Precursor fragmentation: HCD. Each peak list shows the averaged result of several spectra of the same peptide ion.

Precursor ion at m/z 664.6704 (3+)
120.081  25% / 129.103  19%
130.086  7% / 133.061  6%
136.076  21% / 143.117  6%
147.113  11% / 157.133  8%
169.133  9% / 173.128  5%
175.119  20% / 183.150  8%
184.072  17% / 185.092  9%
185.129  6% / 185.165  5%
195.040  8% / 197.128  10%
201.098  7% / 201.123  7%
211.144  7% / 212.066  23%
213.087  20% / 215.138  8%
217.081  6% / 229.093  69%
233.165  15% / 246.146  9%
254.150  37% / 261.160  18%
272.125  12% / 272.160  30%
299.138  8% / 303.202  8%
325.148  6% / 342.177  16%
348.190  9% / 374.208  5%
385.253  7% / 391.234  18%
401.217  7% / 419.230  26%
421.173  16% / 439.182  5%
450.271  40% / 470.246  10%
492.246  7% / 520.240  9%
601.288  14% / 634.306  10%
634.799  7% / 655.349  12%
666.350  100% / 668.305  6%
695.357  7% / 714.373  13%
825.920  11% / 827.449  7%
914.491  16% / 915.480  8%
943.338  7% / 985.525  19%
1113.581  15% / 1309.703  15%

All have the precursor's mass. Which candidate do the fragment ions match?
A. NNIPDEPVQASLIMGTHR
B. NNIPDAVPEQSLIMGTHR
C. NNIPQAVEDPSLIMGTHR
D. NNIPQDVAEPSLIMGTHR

A (NNIPDEPVQASLIMGTHR). How many b and y ions match? 13 for A, 9 for B, 9 for C and 9 for D.

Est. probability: 0.99
Labelled peaks: 175.119 y1, 470.246 y4, 601.288 y5, 714.373 y6, 827.449 y7, 914.491 y8, 985.525 y9, 1113.581 y10, 1309.703 y12, 655.349 y12^2+, 825.920 y15^2+, 229.093 b2, 342.177 b3, 212.066 b2-NH3, 325.148 b3-NH3, 201.098 a2, 254.150 int ASL-H2O, 272.160 int ASL, 439.182 int PDEP, 915.480 y8 iso1